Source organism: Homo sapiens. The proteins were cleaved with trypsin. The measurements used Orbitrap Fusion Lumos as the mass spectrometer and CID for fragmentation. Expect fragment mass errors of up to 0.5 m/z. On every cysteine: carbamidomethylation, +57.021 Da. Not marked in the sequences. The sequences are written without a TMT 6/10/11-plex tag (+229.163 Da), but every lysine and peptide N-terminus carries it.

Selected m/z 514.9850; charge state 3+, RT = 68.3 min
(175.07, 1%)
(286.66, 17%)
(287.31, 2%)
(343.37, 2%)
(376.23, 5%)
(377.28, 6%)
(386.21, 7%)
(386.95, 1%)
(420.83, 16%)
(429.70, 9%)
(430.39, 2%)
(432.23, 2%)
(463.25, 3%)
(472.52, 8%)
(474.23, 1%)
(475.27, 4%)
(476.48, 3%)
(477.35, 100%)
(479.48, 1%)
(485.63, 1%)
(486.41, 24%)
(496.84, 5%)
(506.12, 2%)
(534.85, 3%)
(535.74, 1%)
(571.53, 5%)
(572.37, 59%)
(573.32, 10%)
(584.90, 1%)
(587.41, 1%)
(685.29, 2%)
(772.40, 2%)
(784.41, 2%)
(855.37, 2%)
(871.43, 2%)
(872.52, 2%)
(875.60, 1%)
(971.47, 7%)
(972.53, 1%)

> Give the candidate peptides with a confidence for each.
GHFSISIPVK (near certain)

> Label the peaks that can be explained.
* 376.23 = y1
* 475.27 = y2
* 572.37 = y3
* 685.29 = y4
* 772.40 = y5
* 386.21 = b5(2+)
* 429.70 = b6(2+)
* 971.47 = b7
* 486.41 = b7(2+)
* 534.85 = b8(2+)
* 377.28 = b5-H2O(2+)
* 420.83 = b6-H2O(2+)
* 477.35 = b7-H2O(2+)
* 286.66 = y3(2+) or b3(2+)
* 573.32 = y3 M+1

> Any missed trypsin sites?
None were missed.

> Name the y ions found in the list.
y1, y2, y3, y4 and y5.

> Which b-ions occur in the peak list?
b5, b6, b7 and b8.